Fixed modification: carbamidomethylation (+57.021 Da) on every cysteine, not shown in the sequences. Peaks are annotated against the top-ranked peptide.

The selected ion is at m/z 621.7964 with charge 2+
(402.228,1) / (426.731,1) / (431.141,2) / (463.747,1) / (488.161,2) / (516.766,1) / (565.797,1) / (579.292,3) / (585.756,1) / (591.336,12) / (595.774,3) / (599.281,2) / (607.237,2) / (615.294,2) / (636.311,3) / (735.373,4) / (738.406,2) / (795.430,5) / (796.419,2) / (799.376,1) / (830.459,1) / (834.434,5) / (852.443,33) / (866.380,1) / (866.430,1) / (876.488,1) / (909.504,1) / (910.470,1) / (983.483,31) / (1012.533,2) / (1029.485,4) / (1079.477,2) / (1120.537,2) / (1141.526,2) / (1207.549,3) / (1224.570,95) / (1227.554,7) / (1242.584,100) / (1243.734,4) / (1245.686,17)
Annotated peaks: 426.731 is y7^2, 431.141 is b4-17, 488.161 is b5-17, 591.336 is y4, 738.406 is y5, 795.430 is y6, 834.434 is y7-18, 852.443 is y7, 866.380 is b7, 983.483 is y8, 1242.584 is precursor
Plausible peptides:
* QMMGGFK(hib)ETK 75%
* QMMGGFKETK(hib) 15%
These differ only in where the modification sits.
From protein: Protein kinase C and casein kinase substrate in neurons protein 2 (Pacsin2, Q9WVE8); Location: 123-132; Organism: Mus musculus

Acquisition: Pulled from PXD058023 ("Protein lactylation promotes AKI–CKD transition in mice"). Taxon: Mus musculus. Peptides were generated by digestion with trypsin. The instrument used was timsTOF Pro. Multiply charged fragments may be listed at their singly charged m/z, since the data were charge-deconvoluted.